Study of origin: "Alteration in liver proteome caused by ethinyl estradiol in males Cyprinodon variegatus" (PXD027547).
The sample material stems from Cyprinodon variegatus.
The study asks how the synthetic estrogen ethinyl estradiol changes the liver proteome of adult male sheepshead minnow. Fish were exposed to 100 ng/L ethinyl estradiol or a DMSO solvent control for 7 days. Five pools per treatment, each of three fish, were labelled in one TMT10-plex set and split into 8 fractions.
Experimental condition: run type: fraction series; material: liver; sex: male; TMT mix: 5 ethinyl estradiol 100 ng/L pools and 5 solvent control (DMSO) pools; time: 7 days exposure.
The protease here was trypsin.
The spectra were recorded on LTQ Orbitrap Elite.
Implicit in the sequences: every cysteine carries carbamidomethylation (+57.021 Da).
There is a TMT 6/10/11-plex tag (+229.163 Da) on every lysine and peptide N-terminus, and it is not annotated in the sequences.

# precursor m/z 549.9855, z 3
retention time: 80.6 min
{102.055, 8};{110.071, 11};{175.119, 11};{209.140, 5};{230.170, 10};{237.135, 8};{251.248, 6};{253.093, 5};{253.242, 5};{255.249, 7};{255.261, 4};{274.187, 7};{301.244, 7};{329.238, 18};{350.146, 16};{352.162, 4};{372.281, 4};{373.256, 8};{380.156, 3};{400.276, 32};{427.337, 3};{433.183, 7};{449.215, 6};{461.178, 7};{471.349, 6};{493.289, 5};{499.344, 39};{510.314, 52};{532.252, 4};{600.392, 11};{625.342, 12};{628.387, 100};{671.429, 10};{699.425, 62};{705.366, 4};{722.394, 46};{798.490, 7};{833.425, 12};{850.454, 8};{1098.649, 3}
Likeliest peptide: VAVEAVQPDHVVR (0.99)
PTMs: only the fixed ones
Calculated mass: 1646.9307 Da
Mass error: +2.4 ppm
Bond coverage: 12 of 12
Neutral mass: 1646.935 Da
Residues the ladder does not order: none
Marked peaks:
102.055 → immonium E
110.071 → immonium H
175.119 → y1
209.140 → int(HV-CO)
230.170 → cleaved tag
237.135 → int(HV)
253.093 → int(DH)
274.187 → y2
301.244 → a1
329.238 → b1
350.146 → int(PDH)
352.162 → int(DHV)
372.281 → a2
373.256 → y3
400.276 → b2
449.215 → int(PDHV)
471.349 → a3
493.289 → y4-NH3
499.344 → b3
510.314 → y4
600.392 → a4
625.342 → y5
628.387 → b4
671.429 → a5
699.425 → b5
705.366 → y6-NH3
722.394 → y6
798.490 → b6
833.425 → y7-NH3
850.454 → y7